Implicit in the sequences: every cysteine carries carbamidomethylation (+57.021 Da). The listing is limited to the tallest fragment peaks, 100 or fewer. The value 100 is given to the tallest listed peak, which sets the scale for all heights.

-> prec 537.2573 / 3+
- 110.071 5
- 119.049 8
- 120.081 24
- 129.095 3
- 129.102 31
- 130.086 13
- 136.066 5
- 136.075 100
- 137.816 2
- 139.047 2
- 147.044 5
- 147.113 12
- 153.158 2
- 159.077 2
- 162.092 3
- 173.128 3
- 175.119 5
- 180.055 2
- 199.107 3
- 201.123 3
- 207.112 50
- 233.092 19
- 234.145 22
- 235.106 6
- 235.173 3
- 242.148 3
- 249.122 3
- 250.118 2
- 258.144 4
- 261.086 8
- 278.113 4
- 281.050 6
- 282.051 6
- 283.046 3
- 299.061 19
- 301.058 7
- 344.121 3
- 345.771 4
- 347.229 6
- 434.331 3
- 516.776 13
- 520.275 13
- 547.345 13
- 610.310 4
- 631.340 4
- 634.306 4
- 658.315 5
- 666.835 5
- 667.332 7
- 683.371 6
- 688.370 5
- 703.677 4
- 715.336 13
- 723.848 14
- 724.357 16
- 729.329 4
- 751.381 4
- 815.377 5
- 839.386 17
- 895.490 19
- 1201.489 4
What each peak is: 147.113 is y1 +K; 234.145 is y2 +S; 347.229 is y3 +L; 547.345 is y5 +SL; 895.490 is y8 +GQY; 516.776 is y9 2+ +H; 666.835 is y12 2+ +NGE; 723.848 is y13 2+ +N; 278.113 is b2 +YN; 129.102 is y1-H2O; 130.086 is y1-NH3; 658.315 is y12-NH3 2+; 715.336 is y13-NH3 2+; 261.086 is b2-NH3; 250.118 is a2; 173.128 is int(SL-CO); 201.123 is int(SL); 110.071 is imm(H); 136.075 is imm(Y); 667.332 is y12 2+ isotope
Match: YNNGEHGQYSLLSK [0.99]
Mods: none
Elemental formula: C70H104N20O24
Precursor mass error: -2.0 ppm
Protein's organism: Homo sapiens
Order not fixed by the main ion series: N3-E5, G7-Y9, S10-L11

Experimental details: Sample origin: Homo sapiens. Enzyme used for proteolysis: trypsin. Tandem mass spectra were obtained by HCD.